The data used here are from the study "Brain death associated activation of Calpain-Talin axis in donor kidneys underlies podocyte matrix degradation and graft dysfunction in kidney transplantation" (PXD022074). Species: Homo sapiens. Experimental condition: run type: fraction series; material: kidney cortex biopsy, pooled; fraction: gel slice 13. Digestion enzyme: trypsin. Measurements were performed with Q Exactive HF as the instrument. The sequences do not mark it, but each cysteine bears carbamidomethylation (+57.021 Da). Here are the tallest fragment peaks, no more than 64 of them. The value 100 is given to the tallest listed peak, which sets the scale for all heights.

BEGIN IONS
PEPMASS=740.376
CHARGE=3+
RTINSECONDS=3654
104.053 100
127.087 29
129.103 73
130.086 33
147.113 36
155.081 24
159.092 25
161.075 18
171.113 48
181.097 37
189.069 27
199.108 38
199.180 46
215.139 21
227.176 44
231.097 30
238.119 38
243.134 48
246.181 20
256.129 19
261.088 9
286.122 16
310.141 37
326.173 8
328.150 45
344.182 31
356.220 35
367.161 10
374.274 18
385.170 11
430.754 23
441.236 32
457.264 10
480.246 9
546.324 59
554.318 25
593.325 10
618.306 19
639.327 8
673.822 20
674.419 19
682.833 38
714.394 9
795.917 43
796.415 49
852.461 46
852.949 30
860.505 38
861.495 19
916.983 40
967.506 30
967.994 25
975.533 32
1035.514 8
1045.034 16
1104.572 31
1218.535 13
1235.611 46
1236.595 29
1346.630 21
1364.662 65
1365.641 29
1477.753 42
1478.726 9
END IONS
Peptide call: MGPTELLIEMEDWKGDKVK
Chance of being right: 99%
Mods: none
Explained intensity: 88%
Backbone bonds with an ion: 16 of 18
Organism: Homo sapiens
Observed mass: 2218.106 Da
Residues the ladder does not order: M1-G2, G15-D16
Peak annotations: 104.053 = M immonium; 127.087 = internal-GP-CO; 129.103 = y1-H2O; 130.086 = y1-NH3; 147.113 = y1; 155.081 = internal-GP; 159.092 = W immonium; 161.075 = a2; 171.113 = internal-PT-CO; 181.097 = internal-PT-H2O; 189.069 = b2; 199.108 = internal-PT; 199.180 = internal-LL-CO; 215.139 = internal-EL-CO; 227.176 = internal-LL; 231.097 = internal-TE; 238.119 = internal-GPT-H2O; 243.134 = internal-EL; 246.181 = y2; 256.129 = internal-GPT; 286.122 = b3; 310.141 = internal-PTE-H2O; 326.173 = internal-TEL-H2O; 328.150 = internal-PTE; 344.182 = internal-TEL; 356.220 = internal-ELL; 374.274 = y3; 385.170 = internal-GPTE; 430.754 = y7++; 441.236 = internal-PTEL; 457.264 = internal-TELL; 546.324 = y5; 554.318 = internal-PTELL; 618.306 = y10++; 673.822 = y11-H2O++; 674.419 = y6; 682.833 = y11++; 795.917 = y13++; 796.415 = y13++ isotope; 852.461 = y14++; 860.505 = y7; 916.983 = y15++; 967.506 = y16++; 975.533 = y8; 1035.514 = y18-H2O++; 1104.572 = y9; 1235.611 = y10; 1346.630 = y11-H2O; 1364.662 = y11; 1477.753 = y12